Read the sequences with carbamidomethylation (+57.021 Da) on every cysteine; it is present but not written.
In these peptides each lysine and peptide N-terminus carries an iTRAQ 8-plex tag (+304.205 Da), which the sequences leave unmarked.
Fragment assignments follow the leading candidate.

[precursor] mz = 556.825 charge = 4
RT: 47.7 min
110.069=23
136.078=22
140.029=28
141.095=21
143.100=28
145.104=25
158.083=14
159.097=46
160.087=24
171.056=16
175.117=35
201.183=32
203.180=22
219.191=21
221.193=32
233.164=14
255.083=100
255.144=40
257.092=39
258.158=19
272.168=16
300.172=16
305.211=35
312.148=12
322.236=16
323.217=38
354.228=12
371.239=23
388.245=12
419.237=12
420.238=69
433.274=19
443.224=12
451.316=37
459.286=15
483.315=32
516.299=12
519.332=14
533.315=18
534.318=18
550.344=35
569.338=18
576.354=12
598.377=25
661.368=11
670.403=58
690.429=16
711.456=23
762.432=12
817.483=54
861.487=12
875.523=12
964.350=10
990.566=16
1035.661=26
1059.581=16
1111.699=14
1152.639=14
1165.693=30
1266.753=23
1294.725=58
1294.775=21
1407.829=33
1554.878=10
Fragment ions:
b1 420.238
b6 1294.725
y5 670.403
y6 817.483
y2-NH3 255.144
y1 175.117
whole tag 305.211
b7 1407.829
b3²⁺ 483.315
b5 1165.693
y3 371.239
b2 533.315
y2 272.168
y8 1059.581
b8 1554.878
Putative peptide: DIKAEELFLWVPR
Confidence in the match: 0.99
Lower-ranked matches: nothing close
PTMs: only the fixed ones; Elemental formula: C91[13C]14H166N24[15N]2O26; Bond coverage: 10 of 12; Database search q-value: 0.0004; Measured neutral mass: 2223.271 Da; Residues the ladder does not order: A4-E5, L9-W10

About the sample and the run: This one is from Mus musculus. Sample conditions: material: cultured fibroblast cells; time: 24 h treatment; medium: DMEM with 10% fetal bovine serum; mixed in run: normal NIH-3T3 and Ras-transformed NIH-3T3 cells treated with vehicle (DMSO), geldanamycin, PU-H71 or pochoxime A. Protease for the digest: trypsin. The mass spectrometer was TripleTOF 5600.